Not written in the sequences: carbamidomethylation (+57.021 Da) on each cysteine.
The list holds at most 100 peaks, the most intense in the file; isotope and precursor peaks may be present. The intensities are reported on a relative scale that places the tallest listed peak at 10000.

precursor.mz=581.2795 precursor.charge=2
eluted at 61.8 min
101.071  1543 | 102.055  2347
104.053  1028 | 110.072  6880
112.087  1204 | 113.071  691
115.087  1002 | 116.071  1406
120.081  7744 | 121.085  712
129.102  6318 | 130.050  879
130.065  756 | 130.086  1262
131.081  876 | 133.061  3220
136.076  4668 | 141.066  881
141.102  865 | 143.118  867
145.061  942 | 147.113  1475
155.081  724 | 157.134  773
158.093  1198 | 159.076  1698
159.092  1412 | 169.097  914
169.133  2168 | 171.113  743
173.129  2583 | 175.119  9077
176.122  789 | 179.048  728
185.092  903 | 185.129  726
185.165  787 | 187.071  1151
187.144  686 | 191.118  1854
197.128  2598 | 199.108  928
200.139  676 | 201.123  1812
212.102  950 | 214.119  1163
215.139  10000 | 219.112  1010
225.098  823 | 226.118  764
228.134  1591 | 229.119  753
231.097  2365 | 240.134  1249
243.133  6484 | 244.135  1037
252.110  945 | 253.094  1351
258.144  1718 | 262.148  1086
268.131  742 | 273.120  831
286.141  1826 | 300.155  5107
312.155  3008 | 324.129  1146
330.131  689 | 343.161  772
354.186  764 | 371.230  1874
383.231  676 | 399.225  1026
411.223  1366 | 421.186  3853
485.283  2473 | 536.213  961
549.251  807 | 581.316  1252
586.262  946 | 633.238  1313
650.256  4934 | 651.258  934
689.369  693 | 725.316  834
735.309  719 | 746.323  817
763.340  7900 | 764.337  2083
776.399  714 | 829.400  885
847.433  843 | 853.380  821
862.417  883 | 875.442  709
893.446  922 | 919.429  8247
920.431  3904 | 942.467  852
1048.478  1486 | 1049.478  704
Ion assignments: 102.055 imm. E, 104.053 imm. M, 112.087 imm. R-NH3, 158.093 y1-NH3, 175.119 y1, 176.122 y1 iso1, 215.139 a2, 243.133 b2, 244.135 b2 iso1, 268.131 internal-EGV-H2O, 273.120 y2-NH3, 286.141 internal-EGV, 300.155 b3, 343.161 internal-IND, 371.230 a4, 399.225 b4, 421.186 y3, 536.213 y4, 650.256 y5, 651.258 y5 iso1, 763.340 y6, 764.337 y6 iso1, 862.417 y7, 919.429 y8, 920.431 y8 iso1, 1048.478 y9, 1049.478 y9 iso1
Best match: LEGVINDMDR
Assignment confidence: 99%
Modifications: none
Explained intensity: 43%
Cleavages seen: 8 of 9
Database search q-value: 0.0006
Order taken from the database: M8-D9

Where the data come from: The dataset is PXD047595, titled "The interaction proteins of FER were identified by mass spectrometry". Derived from Arabidopsis thaliana. Sample conditions: genotype: FER-GFP transgenic; treatment: FER-GFP pull-down. Digestion was done with trypsin. The mass spectrometer used was Q Exactive Plus, with HCD as the fragmentation method.